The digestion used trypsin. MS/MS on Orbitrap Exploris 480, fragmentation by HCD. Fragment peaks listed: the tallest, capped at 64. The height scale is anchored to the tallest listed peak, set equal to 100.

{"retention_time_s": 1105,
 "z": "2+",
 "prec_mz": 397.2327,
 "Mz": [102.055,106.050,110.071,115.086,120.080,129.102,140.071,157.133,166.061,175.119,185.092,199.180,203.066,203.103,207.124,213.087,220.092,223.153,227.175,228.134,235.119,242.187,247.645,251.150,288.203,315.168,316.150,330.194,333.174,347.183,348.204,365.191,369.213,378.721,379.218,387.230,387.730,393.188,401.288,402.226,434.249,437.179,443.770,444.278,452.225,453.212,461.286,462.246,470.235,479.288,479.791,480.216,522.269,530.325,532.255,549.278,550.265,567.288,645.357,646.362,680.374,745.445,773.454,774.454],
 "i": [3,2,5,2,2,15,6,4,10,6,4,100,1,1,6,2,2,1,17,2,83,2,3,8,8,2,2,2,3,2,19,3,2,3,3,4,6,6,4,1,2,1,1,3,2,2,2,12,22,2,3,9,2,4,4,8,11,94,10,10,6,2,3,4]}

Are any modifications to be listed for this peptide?
Nope.

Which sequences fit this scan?
IIPHLNS
How sure: very likely, 95%
Next best: ILPHINS (long shot, 5%)

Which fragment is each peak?
y(1)+ (106.050) | y(2)+ (220.092) | y(3)+ (333.174) | y(4)+ (470.235) | y(5)+ (567.288) | y(6)+ (680.374) | b(2)+ (227.175) | b(4)+ (461.286) | y(2)-NH3+ (203.066) | y(3)-H2O+ (315.168) | y(3)-NH3+ (316.150) | y(4)-H2O+ (452.225) | y(4)-NH3+ (453.212) | y(5)-H2O+ (549.278) | y(5)-NH3+ (550.265) | a(2)+ (199.180) | PH-CO internal (207.124) | HL-CO internal (223.153) | LN internal (228.134) | PH internal (235.119) | HL internal (251.150) | IPH internal (348.204) | HLN internal (365.191) | PHLN internal (462.246) | immonium H (110.071)
Looks chimeric with: ETALKDEIIR (3+, m/z 396.56): y(1)+ (175.119) | y(2)+ (288.203) | y(3)+ (401.288) | y(4)+ (530.325) | y(5)+ (645.357) | y(6)+ (773.454)